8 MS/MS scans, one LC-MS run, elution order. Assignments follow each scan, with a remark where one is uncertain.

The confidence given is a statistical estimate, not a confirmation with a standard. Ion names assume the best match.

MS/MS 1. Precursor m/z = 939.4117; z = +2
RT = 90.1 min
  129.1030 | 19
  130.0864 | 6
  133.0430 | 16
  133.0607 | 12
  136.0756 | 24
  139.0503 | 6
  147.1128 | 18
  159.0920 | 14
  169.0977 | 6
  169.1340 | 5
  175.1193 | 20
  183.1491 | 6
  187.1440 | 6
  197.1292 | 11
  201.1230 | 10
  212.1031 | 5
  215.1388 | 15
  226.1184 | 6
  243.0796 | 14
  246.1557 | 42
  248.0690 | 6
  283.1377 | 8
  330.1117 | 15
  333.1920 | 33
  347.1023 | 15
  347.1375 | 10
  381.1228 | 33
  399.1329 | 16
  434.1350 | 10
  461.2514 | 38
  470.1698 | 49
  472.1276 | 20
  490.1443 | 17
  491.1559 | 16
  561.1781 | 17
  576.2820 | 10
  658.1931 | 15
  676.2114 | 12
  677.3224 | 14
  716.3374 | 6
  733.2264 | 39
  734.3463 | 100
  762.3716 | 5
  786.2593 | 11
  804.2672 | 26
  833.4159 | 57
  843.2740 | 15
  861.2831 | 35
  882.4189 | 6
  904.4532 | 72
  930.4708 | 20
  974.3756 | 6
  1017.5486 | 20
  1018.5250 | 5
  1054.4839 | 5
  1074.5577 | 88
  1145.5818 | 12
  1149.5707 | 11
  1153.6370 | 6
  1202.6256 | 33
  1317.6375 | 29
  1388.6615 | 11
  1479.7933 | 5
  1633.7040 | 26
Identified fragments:
147.1128  y1
333.1920  y2
461.2514  y4
576.2820  y5
677.3224  y6
734.3463  y7
833.4159  y8
904.4532  y9
1017.5486  y10
1074.5577  y11
1145.5818  y12
1202.6256  y13
1317.6375  y14
1388.6615  y15
243.0796  b2
330.1117  b3
490.1443  b4
561.1781  b5
676.2114  b6
733.2264  b7
804.2672  b8
861.2831  b9
974.3756  b10
129.1030  y1-18
130.0864  y1-17
716.3374  y7-18
472.1276  b4-18
658.1931  b6-18
786.2593  b8-18
843.2740  b9-18
248.0690  internal SC(+57.02)
347.1023  internal C(+57.02)AD
347.1375  internal VSC(+57.02)
434.1350  internal SC(+57.02)AD
133.0430  immonium C(cam)
159.0920  immonium W
Assignment: C(+39.99)VSC(+57.02)ADGAGLAVGTDGAWK
Confidence: more likely than not, 75%
Close rivals: other (less likely, 25%)

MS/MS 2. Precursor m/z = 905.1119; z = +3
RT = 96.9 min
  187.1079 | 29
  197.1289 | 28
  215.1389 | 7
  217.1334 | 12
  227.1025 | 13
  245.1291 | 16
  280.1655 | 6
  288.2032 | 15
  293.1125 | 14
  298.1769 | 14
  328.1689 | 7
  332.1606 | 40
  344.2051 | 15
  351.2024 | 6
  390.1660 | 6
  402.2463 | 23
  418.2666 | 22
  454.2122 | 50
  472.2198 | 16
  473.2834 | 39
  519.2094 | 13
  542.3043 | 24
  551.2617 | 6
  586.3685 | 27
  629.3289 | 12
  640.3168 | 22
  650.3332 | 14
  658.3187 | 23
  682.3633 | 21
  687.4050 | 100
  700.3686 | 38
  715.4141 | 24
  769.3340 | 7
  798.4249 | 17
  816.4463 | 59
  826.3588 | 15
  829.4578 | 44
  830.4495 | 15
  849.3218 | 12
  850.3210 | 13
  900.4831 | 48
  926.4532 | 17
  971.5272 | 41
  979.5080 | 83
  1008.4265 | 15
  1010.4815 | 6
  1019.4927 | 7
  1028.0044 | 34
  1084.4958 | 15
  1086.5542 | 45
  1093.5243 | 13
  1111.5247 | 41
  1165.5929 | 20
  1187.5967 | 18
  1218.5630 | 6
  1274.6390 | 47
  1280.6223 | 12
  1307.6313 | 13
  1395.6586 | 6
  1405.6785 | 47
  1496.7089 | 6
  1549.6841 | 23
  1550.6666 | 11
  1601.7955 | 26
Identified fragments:
288.2032  y2
402.2463  y3
473.2834  y4
586.3685  y5
715.4141  y6
829.4578  y7
900.4831  y8
971.5272  y9
1086.5542  y10
1187.5967  y11
1274.6390  y12
1405.6785  y13
1601.7955  y15
1028.0044  y19^2+
187.1079  b2
658.3187  b7
1111.5247  b11
1019.4927  y19-17^2+
640.3168  b7-18
1093.5243  b11-18
197.1289  internal PV
328.1689  internal PVM
454.2122  internal PPMQ
551.2617  internal PPMQP
650.3332  internal PPMQPV
Assignment: SVVGPMSPPMQPVMSTDAANEIANLR with an M+1 precursor
Confidence: almost certain, 99%
Mods: none | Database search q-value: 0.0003 | Residues the ladder does not order: S1-V2, V3-S7, P8-Q11, P12-V13, L25-R26

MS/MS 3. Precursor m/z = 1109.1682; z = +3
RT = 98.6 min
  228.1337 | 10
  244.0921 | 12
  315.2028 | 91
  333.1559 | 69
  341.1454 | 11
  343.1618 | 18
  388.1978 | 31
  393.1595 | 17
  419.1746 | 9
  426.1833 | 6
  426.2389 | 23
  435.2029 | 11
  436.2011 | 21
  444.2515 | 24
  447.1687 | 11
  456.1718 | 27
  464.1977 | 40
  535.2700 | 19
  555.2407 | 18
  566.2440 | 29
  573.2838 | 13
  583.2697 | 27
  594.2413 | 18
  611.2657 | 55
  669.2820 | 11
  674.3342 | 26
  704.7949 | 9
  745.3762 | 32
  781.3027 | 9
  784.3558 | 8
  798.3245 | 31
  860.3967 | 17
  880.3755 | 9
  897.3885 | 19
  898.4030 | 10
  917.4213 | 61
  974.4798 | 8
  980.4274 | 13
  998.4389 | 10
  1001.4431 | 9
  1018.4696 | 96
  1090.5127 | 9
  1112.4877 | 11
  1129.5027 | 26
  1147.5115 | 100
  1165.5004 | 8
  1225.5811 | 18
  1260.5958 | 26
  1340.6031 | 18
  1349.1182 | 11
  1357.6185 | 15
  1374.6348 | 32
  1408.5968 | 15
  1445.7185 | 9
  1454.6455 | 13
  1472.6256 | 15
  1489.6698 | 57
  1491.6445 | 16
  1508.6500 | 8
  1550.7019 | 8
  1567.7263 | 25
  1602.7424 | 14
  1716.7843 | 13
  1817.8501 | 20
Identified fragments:
315.2028  y3
444.2515  y4
573.2838  y5
674.3342  y6
745.3762  y7
860.3967  y8
917.4213  y9
1018.4696  y10
1147.5115  y11
1260.5958  y12
1374.6348  y13
1489.6698  y14
1602.7424  y15
1716.7843  y16
1817.8501  y17
1357.6185  y25^2+
333.1559  b3
464.1977  b4
611.2657  b5
1165.5004  b10
1408.5968  b12
426.2389  y4-18
1001.4431  y10-17
1129.5027  y11-18
1472.6256  y14-17
1349.1182  y25-17^2+
447.1687  b4-17
594.2413  b5-17
436.2011  a4
583.2697  a5
228.1337  internal NL
244.0921  internal DQ
341.1454  internal PDQ
343.1618  internal QDV
393.1595  internal NMF
456.1718  internal PDQD
555.2407  internal PDQDV
669.2820  internal PDQDVN
Assignment: FANMFPDQDVNEVTNLDNLETGDATEEPAK with an M+1 precursor
Confidence: almost certain, 99%
Mods: none | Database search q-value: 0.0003 | Residues the ladder does not order: F1-N3, P6-V10, N11-E12, P28-K30

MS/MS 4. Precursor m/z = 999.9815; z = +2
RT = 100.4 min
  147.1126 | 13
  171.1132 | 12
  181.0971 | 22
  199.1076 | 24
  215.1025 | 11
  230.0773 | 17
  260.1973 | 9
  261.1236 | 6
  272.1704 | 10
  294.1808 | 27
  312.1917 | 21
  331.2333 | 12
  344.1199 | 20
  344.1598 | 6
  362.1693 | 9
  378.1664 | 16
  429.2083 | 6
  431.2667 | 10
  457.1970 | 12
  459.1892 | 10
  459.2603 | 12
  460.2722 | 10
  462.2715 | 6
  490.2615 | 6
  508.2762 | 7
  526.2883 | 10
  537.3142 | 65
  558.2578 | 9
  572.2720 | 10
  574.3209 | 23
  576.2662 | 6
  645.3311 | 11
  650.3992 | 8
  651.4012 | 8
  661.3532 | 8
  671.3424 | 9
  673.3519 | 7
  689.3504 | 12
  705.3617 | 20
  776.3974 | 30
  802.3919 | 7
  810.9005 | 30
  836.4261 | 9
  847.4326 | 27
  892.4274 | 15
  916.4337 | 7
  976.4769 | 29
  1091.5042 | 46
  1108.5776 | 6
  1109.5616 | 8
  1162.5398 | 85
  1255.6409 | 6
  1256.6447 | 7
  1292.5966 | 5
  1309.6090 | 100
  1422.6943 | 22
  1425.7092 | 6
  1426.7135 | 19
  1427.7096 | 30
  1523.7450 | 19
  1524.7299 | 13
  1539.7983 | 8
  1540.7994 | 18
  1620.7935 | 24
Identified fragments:
147.1126  y1
260.1973  y2
331.2333  y3
460.2722  y4
574.3209  y5
705.3617  y6
776.3974  y7
847.4326  y8
976.4769  y9
1091.5042  y10
1162.5398  y11
1309.6090  y12
1422.6943  y13
1523.7450  y14
1620.7935  y15
810.9005  y15^2+
892.4274  y16^2+
215.1025  b2
378.1664  b3
576.2662  b5
689.3504  b6
836.4261  b7
802.3919  y15-17^2+
558.2578  b5-18
671.3424  b6-18
661.3532  a6
171.1132  internal PT-28
181.0971  internal PT-18
199.1076  internal PT
261.1236  internal YP
294.1808  internal PTL-18
312.1917  internal PTL
344.1598  internal YPT-18
362.1693  internal YPT
459.2603  internal PTLF
Assignment: VDYPTLFADEAAMNEALK with an M+1 precursor
Confidence: almost certain, 99%
Mods: none | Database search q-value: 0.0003 | Residues the ladder does not order: V1-D2

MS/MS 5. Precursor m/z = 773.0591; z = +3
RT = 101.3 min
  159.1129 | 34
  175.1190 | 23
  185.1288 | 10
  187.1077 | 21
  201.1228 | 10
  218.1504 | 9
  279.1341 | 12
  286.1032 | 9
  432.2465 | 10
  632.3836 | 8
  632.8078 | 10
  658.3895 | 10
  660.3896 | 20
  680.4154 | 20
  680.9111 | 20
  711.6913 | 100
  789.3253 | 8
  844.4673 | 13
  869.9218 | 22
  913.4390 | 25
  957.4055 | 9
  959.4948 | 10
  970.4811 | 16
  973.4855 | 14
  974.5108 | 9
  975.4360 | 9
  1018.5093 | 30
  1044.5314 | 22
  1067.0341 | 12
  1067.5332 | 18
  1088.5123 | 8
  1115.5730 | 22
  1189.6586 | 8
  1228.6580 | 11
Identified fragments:
218.1504  y2
159.1129  y3^2+
432.2465  y4
973.4855  y9
1044.5314  y10
1115.5730  y11
1228.6580  y12
187.1077  b2
975.4360  b10
1088.5123  b11
201.1228  y2-17
Assignment: SVSDEGDTALILAAENNALDVAK with an M+1 precursor
Confidence: highly likely, 90%
Mods: none | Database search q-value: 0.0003 | Residues the ladder does not order: S1-V2, S3-L10, E15-L19, A22-K23

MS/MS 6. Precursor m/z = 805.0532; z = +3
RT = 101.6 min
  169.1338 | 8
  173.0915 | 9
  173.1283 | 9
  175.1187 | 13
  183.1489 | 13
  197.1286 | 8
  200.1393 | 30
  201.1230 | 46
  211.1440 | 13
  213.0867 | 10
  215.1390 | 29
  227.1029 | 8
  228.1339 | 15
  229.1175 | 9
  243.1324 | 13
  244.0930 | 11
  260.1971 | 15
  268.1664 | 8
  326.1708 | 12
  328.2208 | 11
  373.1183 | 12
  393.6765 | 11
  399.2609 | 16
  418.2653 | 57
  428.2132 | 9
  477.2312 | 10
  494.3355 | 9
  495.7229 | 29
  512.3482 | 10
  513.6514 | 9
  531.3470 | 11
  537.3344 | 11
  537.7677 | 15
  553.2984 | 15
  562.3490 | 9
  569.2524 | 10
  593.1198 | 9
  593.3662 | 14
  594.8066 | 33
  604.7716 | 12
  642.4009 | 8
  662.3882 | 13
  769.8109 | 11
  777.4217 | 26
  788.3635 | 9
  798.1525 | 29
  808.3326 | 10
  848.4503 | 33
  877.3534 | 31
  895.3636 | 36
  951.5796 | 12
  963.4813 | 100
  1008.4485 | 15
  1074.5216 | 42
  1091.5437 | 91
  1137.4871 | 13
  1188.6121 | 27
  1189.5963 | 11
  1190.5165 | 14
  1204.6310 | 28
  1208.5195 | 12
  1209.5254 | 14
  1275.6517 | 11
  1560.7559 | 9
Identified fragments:
260.1971  y2
418.2653  y4
531.3470  y5
662.3882  y6
777.4217  y7
848.4503  y8
963.4813  y9
1091.5437  y10
1204.6310  y11
1275.6517  y12
228.1339  b2
808.3326  b7
895.3636  b8
1008.4485  b9
1137.4871  b10
1208.5195  b11
201.1230  y4-17^2+
1074.5216  y10-17
537.7677  y10-17^2+
877.3534  b8-18
1190.5165  b11-18
200.1393  a2
215.1390  internal IE-28
243.1324  internal IE
244.0930  internal QD
428.2132  internal AIQD
1209.5254  b11 isotope
Assignment: QVFGDTC(+57.02)SIEAIQDADMISALK with an M+1 precursor
Confidence: almost certain, 99%
Mods: carbamidomethylation on C7 | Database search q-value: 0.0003 | Residues the ladder does not order: Q1-V2, F3-C7, S19-A20, L21-K22

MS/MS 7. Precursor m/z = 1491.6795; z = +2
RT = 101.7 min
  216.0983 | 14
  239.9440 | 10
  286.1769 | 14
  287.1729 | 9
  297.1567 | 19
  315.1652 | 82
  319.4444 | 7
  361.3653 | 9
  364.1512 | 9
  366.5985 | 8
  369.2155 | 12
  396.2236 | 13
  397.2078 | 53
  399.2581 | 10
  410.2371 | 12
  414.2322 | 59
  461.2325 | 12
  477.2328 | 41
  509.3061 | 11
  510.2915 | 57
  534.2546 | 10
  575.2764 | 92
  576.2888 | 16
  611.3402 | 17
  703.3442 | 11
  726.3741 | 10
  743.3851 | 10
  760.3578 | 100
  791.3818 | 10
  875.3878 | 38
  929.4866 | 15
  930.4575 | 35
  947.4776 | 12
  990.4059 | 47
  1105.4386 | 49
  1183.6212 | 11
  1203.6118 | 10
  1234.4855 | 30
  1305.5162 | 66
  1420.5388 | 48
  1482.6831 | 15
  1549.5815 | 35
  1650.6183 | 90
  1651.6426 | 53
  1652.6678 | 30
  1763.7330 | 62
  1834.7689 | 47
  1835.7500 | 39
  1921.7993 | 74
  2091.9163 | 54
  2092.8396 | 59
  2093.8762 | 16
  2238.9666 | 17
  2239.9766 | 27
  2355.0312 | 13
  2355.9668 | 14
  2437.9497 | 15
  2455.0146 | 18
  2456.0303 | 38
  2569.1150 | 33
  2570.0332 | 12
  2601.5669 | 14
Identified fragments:
461.2325  y4
575.2764  y6
703.3442  y7
760.3578  y8
875.3878  y9
990.4059  y10
1105.4386  y11
1234.4855  y12
1305.5162  y13
1420.5388  y14
1549.5815  y15
1650.6183  y16
1763.7330  y17
1834.7689  y18
1921.7993  y19
2091.9163  y21
2238.9666  y22
2455.0146  y24
216.0983  b2
315.1652  b3
414.2322  b4
743.3851  b7
947.4776  b9
297.1567  b3-18
396.2236  b4-18
397.2078  b4-17
509.3061  b5-18
510.2915  b5-17
611.3402  b6-17
726.3741  b7-17
929.4866  b9-18
930.4575  b9-17
287.1729  a3
1482.6831  precursor-17^2+
286.1769  internal SVV
364.1512  internal TDF
399.2581  internal SVVI
477.2328  internal ITDF
2239.9766  y22 isotope
2456.0303  y24 isotope
Assignment: QSVVITDFGLSALTEDAEDDDGQGGGEQK with an M+1 precursor
Confidence: almost certain, 99%
Mods: none | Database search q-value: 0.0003 | Residues the ladder does not order: Q1-S2, T6-D7, G26-K29

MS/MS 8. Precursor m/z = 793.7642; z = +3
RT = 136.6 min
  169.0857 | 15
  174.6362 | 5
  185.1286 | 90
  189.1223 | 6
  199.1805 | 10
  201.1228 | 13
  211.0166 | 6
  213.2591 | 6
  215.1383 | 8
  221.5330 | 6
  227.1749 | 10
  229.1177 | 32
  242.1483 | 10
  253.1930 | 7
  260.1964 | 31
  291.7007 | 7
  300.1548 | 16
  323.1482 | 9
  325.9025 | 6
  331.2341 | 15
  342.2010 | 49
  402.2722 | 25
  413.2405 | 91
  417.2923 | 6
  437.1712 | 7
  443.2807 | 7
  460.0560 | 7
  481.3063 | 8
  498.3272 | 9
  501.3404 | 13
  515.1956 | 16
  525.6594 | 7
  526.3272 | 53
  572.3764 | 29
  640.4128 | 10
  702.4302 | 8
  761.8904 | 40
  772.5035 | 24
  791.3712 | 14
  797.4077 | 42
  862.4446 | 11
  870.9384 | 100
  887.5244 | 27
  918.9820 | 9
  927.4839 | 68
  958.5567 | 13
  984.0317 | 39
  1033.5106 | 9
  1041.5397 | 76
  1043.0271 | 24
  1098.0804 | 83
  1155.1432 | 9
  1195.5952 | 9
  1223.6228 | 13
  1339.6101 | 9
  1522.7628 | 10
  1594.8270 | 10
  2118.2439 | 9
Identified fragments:
260.1964  y2
331.2341  y3
402.2722  y4
501.3404  y5
572.3764  y6
887.5244  y9
958.5567  y10
1223.6228  y12
1522.7628  y15
761.8904  y15^2+
797.4077  y16^2+
870.9384  y17^2+
927.4839  y18^2+
984.0317  y19^2+
1041.5397  y20^2+
1098.0804  y21^2+
185.1286  b2
413.2405  b4
526.3272  b5
918.9820  y18-17^2+
498.3272  a5
199.1805  internal II-28
201.1228  internal TV
227.1749  internal II
229.1177  internal ID
242.1483  internal AGL
300.1548  internal GLE
342.2010  internal IID
Assignment: AIIDLIFAGLEDQADTVAVAAIK, carrying a sodium ion in place of a proton (+21.982 Da) at an undetermined site
Confidence: highly likely, 90%

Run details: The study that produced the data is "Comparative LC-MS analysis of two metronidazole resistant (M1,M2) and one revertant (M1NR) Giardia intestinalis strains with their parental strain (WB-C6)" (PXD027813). The sample is from Giardia lamblia ATCC 50803. Trophozoites grown to 80% confluence in TYI-S-33, PBS-washed pellets lysed in octyl glucopyranoside/6 M urea, reduced, alkylated, on-filter trypsin digest; label-free 150 min C18 reversed-phase gradient on Q Exactive Plus Orbitrap. Sample conditions: material: trophozoite cells; medium: TYI-S-33; strain: WB-C6; genotype: parental, metronidazole sensitive. Protease for the digest: trypsin. The instrument in this experiment was Q Exactive Plus; ions were fragmented by HCD.